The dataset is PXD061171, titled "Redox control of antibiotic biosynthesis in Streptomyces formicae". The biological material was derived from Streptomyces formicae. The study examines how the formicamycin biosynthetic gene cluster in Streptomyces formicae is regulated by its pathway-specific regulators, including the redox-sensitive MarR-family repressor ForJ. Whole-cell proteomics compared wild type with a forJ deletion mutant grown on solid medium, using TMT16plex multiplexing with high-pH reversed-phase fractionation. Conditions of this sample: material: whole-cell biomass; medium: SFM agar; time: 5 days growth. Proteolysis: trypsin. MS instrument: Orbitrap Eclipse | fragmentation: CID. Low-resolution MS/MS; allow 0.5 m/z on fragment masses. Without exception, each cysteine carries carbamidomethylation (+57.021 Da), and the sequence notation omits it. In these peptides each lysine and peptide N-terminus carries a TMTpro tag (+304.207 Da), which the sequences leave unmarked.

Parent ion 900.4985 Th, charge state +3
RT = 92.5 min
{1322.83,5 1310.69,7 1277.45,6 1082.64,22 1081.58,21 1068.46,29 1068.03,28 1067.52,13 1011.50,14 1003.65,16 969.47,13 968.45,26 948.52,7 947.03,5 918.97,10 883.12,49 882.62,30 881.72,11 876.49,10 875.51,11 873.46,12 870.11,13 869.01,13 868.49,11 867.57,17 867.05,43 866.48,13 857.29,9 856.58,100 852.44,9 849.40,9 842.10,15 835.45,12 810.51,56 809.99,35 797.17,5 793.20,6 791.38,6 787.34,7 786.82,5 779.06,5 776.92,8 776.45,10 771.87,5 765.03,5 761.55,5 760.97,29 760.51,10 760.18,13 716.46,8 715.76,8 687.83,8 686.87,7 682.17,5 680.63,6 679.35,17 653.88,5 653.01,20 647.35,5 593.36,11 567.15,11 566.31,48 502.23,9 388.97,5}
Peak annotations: 566.31 [y2], 567.15 [y2 M+1], 593.36 [b10-18^2+], 647.35 [b4], 653.01 [b11^2+], 679.35 [y3], 760.51 [b14^2+], 776.45 [b5], 791.38 [y4-17], 809.99 [b15^2+], 849.40 [y13^2+], 866.48 [b16^2+], 875.51 [b6], 968.45 [y5], 969.47 [y5 M+1], 1003.65 [b8], 1011.50 [b18^2+], 1068.03 [b19^2+], 1081.58 [y6]
Matches:
#1 GLTAEVGASLTSGAVICEIKD (prob. 90%)
Chemical formula: C104[13C]14H201N25[15N]4O39S; Calculated monoisotopic mass: 2698.4708 Da; Intensity explained: 33%; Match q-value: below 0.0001; Source protein: biotin carboxylase (KY5_5057c, A0A291QF60); Location: 571-591; Taxon: Streptomyces formicae; Measured neutral mass: 2698.474 Da; Order not fixed by the main ion series: G1-A4, G7-A8, S9-T11, S12-A14, C17-E18, K20-D21